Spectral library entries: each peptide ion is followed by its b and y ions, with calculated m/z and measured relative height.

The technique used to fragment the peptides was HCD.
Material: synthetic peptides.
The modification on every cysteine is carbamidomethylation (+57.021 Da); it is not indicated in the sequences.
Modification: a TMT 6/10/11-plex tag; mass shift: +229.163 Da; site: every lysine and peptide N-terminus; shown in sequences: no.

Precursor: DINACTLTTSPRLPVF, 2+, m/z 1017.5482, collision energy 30
345.197 : 100 (b(1))
362.207 : 25 (y(3))
458.281 : 49 (b(2))
475.292 : 10 (y(4))
572.324 : 52 (b(3))
643.361 : 32 (b(4))
728.445 : 44 (y(6))
780.406 : 71 (b(12)^2)
803.392 : 22 (b(5))
815.477 : 29 (y(7))
836.948 : 51 (b(13)^2)
885.474 : 11 (b(14)^2)
904.440 : 22 (b(6))
916.525 : 21 (y(8))
935.009 : 73 (b(15)^2)
1118.571 : 23 (b(8))
1130.657 : 18 (y(10))
1219.619 : 11 (b(9))
1231.704 : 20 (y(11))
1306.651 : 19 (b(10))
1391.735 : 26 (y(12))
1462.772 : 22 (y(13))
1576.815 : 29 (y(14))
1689.899 : 20 (y(15))

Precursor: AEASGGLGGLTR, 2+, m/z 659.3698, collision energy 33
175.119 : 80 (y(1))
276.167 : 3 (y(2))
301.207 : 53 (b(1))
430.250 : 60 (b(2))
446.272 : 3 (y(4))
501.287 : 33 (b(3))
503.294 : 11 (y(5))
588.319 : 20 (b(4))
645.341 : 17 (b(5))
673.399 : 10 (y(7))
702.362 : 47 (b(6))
730.421 : 26 (y(8))
815.446 : 39 (b(7))
817.453 : 41 (y(9))
872.468 : 31 (b(8))
888.490 : 76 (y(10))
929.489 : 100 (b(9))
1017.532 : 62 (y(11))
1042.573 : 46 (b(10))
1143.621 : 34 (b(11))

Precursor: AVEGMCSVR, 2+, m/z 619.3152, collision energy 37
175.119 : 100 (y(1))
274.187 : 9 (y(2))
301.207 : 63 (b(1))
361.219 : 9 (y(3))
400.276 : 33 (b(2))
521.250 : 6 (y(4))
529.318 : 34 (b(3))
586.340 : 70 (b(4))
652.291 : 3 (y(5))
709.312 : 57 (y(6))
717.380 : 59 (b(5))
838.355 : 31 (y(7))
877.411 : 23 (b(6))
937.423 : 36 (y(8))
964.443 : 30 (b(7))

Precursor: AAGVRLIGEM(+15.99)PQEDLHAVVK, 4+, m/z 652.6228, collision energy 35
301.207 : 3 (b(1))
342.721 : 5 (b(5)^2)
372.244 : 2 (b(2))
376.276 : 38 (y(1))
391.758 : 34 (y(5)^2)
399.263 : 1 (b(6)^2)
429.266 : 2 (b(3))
448.300 : 15 (y(6)^2)
455.805 : 4 (b(7)^2)
475.344 : 65 (y(2))
484.316 : 2 (b(8)^2)
528.334 : 2 (b(4))
548.837 : 19 (b(9)^2)
570.335 : 1 (y(8)^2)
574.413 : 76 (y(3))
622.355 : 34 (b(10)^2)
634.364 : 9 (y(9)^2)
645.450 : 100 (y(4))
655.014 : 16 (b(16)^3)
678.693 : 11 (b(17)^3)
682.890 : 7 (y(10)^2)
711.716 : 3 (b(18)^3)
734.911 : 7 (b(12)^2)
782.509 : 14 (y(5))
799.432 : 5 (b(13)^2)
849.440 : 3 (y(13)^2)
856.946 : 86 (b(14)^2)
895.593 : 2 (y(6))
905.982 : 2 (y(14)^2)
910.604 : 2 (b(7))
913.488 : 44 (b(15)^2)
1010.620 : 1 (y(7))
1096.668 : 3 (b(9))
1243.703 : 2 (b(10))

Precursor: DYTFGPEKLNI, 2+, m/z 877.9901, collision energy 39
246.145 : 1 (y(2))
345.197 : 100 (b(1))
508.260 : 39 (b(2))
609.308 : 52 (b(3))
698.879 : 36 (b(8)^2)
716.487 : 17 (y(4))
755.421 : 14 (b(9)^2)
756.377 : 28 (b(4))
812.443 : 17 (b(10)^2)
813.398 : 37 (b(5))
910.451 : 2 (b(6))
942.582 : 17 (y(6))
999.604 : 25 (y(7))
1039.493 : 14 (b(7))
1146.672 : 10 (y(8))
1247.720 : 7 (y(9))
1410.783 : 4 (y(10))